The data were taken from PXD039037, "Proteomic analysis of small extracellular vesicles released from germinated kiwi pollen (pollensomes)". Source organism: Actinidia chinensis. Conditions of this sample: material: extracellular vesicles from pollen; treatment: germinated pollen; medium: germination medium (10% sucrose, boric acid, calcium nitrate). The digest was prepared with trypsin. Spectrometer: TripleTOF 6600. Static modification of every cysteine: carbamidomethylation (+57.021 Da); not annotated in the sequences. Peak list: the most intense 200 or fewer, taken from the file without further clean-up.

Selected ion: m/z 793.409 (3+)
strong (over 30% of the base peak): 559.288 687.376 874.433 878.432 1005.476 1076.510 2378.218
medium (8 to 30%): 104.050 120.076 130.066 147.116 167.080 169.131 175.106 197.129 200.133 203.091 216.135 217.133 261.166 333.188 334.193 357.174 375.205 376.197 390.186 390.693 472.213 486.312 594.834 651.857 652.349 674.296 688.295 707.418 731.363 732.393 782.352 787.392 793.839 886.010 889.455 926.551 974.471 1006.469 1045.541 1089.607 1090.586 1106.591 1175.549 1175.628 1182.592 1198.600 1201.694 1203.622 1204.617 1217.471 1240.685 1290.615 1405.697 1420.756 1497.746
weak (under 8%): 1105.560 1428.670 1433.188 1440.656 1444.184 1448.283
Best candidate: VPFLDKEFINVAMSIDPEWK
Est. probability: 99%
Modified residues: none; Chemical formula: C112H168N24O31S; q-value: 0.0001; Observed mass: 2377.205 Da; Residues whose order the peaks leave open: V1-P2, F3-I9, I15-D16, P17-E18
Interpreted peaks: imm. M at 104.050, y_1 at 147.116, a_2 at 169.131, b_2 at 197.129, y_2 at 333.188, internal FIN at 375.205, y_4 at 559.288, b_11^2 at 651.857, b_12^2 at 687.376, y_6 at 787.392, y_7 at 874.433, y_8 at 1005.476, y_9 at 1076.510, b_9 at 1089.607, b_10 at 1203.622, b_10 M+1 at 1204.617, prec at 2378.218